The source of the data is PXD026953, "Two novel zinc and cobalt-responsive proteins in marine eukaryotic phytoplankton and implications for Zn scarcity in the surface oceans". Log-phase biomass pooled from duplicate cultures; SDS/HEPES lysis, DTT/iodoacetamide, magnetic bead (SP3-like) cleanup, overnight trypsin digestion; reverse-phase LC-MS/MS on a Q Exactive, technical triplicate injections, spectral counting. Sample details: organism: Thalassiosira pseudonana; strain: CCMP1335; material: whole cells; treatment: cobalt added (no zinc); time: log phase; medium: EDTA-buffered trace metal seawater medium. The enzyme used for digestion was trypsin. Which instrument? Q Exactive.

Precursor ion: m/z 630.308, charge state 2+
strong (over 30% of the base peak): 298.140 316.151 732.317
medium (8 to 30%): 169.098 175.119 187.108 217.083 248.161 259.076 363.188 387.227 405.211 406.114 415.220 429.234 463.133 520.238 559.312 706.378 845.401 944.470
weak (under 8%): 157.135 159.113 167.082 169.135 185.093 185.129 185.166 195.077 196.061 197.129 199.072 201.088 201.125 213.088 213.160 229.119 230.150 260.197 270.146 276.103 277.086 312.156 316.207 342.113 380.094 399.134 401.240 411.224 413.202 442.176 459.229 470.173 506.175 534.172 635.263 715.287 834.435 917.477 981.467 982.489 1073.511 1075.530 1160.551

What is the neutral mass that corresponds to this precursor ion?
1258.601 Da = 2 × (m/z − 1.00728).

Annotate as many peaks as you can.
159.11 a2; 169.10 b2-H2O; 175.12 y1; 185.09 internal PD-CO; 185.17 internal VI-CO; 187.11 b2; 199.07 internal SE-H2O; 201.13 internal EV-CO; 213.09 internal PD; 213.16 internal VI; 217.08 internal SE; 229.12 internal EV; 298.14 b3-H2O; 316.15 b3; 387.23 a4; 405.21 y3; 415.22 b4; 429.23 internal SEVI; 520.24 y4; 635.26 y5; 715.29 y6-NH3; 732.32 y6; 845.40 y7; 944.47 y8; 1073.51 y9; 1160.55 y10

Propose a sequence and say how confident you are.
VSEVIPDDTER - near certain

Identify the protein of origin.
ADP,ATP carrier protein (NTT6, B8CBQ4, Thalassiosira pseudonana), residues 382 to 392.